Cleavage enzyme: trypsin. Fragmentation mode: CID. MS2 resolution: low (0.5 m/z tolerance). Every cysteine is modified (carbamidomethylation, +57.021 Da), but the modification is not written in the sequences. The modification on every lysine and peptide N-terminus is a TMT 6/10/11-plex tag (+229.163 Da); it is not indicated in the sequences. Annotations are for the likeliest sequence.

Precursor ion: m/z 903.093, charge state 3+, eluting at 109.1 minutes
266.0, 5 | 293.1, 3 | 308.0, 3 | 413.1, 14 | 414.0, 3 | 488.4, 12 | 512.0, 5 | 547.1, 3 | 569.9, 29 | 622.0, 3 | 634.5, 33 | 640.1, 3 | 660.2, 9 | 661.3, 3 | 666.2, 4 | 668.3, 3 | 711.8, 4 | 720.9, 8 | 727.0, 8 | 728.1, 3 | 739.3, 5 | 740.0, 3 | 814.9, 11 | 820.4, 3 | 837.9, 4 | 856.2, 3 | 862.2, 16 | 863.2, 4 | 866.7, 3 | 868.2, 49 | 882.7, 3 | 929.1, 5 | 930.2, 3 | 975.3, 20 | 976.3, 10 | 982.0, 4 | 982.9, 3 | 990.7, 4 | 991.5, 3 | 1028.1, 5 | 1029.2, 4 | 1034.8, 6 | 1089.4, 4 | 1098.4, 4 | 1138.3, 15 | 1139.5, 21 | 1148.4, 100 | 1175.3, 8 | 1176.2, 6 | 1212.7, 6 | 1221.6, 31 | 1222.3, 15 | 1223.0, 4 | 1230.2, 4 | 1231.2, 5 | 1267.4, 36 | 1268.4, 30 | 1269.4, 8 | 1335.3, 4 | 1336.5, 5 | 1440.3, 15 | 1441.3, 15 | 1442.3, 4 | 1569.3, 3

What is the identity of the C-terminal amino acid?
Serine [S].

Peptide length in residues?
22 residues long.

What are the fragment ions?
y2 +CS	266.0
y3 +F	413.1
y4 +V	512.0
y5 +Q	640.1
y6 +S	727.0
y7 +E	856.2
y11	1230.2
y13 +PI	1440.3
y14 +E	1569.3
b3 +FVA	547.1
b4 +I	660.2
b6 +SD	862.2
b7 +L	975.3
b7²⁺	488.4
b8 +Y	1138.3
b9 +E	1267.4
b9²⁺	634.5
b11²⁺ +PI	739.3
b14²⁺ +DDG	882.7
b16²⁺ +SE	990.7
b18²⁺ +SQ	1098.4
b19²⁺ +V	1148.4
b20²⁺ +F	1221.6
y5-H2O	622.0
b18-H2O²⁺	1089.4
a10	1336.5
b19-NH3²⁺ or b19-H2O²⁺	1139.5
y3 isotope	414.0
b4 isotope	661.3
y6 isotope	728.1
b6 isotope	863.2
b7 isotope	976.3
b9 isotope	1268.4
y13 isotope	1441.3

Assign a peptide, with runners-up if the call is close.
FVAISDLYEPIDDGSESQVFCS (99%)

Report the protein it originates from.
Rab GDP dissociation inhibitor alpha (Gdi1, P50396), residues 380 to 401.

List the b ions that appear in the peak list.
b3, b4, b6, b7, b8, b9, b11, b14, b16, b18, b19 and b20.

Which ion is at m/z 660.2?
m/z 660.2 corresponds to b4, i.e. the first 4 residues (FVAI), charge 1+.

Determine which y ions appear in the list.
y2, y3, y4, y5, y6, y7, y11, y13 and y14.